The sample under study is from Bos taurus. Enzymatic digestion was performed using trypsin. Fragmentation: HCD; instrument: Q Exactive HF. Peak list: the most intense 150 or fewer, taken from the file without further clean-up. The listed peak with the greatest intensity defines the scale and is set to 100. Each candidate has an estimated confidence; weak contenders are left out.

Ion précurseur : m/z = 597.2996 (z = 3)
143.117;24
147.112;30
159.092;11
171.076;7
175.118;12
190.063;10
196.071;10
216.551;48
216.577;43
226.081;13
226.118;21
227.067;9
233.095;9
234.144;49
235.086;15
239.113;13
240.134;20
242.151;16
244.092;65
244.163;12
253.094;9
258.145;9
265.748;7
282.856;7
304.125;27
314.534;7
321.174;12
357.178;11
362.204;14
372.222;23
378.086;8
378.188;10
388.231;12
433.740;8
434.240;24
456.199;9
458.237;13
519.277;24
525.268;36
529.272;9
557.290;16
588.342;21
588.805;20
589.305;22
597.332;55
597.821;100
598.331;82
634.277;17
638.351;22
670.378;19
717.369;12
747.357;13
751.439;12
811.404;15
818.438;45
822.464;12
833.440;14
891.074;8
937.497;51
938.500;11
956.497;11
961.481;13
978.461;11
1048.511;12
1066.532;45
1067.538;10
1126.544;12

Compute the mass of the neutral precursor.
By the relation M = (m/z − 1.00728) × 3, M is 1788.877 Da.

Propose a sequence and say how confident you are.
1) DQLAVHDSLGPQAHSSK (99%)

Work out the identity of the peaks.
147.11 is y1 | 226.08 is b2-18 | 227.07 is b2-17 | 234.14 is y2 | 244.09 is b2 | 321.17 is y3 | 357.18 is b3 | 458.24 is y4 | 529.27 is y5 | 811.40 is y8 | 961.48 is b9-18 | 1126.54 is y11
Likely co-fragmented peptide: KEDALLYQSK (2+), giving 258.15 is b2 | 362.20 is y3 | 525.27 is y4 | 557.29 is b5 | 638.35 is y5 | 670.38 is b6 | 833.44 is b7 | 937.50 is y8 | 1066.53 is y9